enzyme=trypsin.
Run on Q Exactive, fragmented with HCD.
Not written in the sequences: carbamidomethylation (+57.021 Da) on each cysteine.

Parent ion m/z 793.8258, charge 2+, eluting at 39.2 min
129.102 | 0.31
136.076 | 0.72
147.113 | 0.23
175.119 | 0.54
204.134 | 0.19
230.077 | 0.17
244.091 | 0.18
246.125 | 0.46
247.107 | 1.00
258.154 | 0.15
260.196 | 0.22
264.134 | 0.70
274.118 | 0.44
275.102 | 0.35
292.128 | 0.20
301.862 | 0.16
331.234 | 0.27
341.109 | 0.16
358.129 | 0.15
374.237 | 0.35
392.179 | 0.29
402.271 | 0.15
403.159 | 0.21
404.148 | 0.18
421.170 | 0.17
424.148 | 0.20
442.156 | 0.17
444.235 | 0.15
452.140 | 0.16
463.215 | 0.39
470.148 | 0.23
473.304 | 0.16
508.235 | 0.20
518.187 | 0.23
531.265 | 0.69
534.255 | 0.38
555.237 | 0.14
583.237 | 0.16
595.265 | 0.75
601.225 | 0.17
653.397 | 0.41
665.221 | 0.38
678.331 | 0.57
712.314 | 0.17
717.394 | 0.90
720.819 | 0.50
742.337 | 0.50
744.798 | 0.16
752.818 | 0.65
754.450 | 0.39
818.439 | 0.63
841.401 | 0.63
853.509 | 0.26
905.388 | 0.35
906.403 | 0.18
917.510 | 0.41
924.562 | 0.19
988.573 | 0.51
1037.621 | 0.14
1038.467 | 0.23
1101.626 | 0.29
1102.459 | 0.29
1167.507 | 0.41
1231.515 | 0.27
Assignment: QYENM[Oxidation]YFSWM[Oxidation]R
Reliability: 99%
Modifications: oxidation on M5 and oxidation on M10 | Elemental formula: C71H95N17O21S2 | Monoisotopic mass: 1585.6330 Da | Precursor mass error: +2.6 ppm | Share of listed intensity explained: 39% | Cleavages seen: 7 of 10 | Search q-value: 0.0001 | Observed mass: 1585.637 Da | Stretches of unproven order: Q1-Y2, N4-M5, W9-M10
Explained peaks: y(1) (175.119), y(3) (508.235), y(4) (595.265), y(5) (742.337), y(6) (905.388), b(2) (292.128), b(3) (421.170), y(2)-64 (258.154), y(3)-64 (444.235), y(4)-64 (531.265), y(5)-64 (678.331), y(6)-64 (841.401), y(9)-64 (1231.515), b(2)-18 (274.118), b(2)-17 (275.102), b(3)-18 (403.159), b(3)-17 (404.148), b(4)-17 (518.187), b(5)-17 (665.221), a(2) (264.134), imm Y (136.076)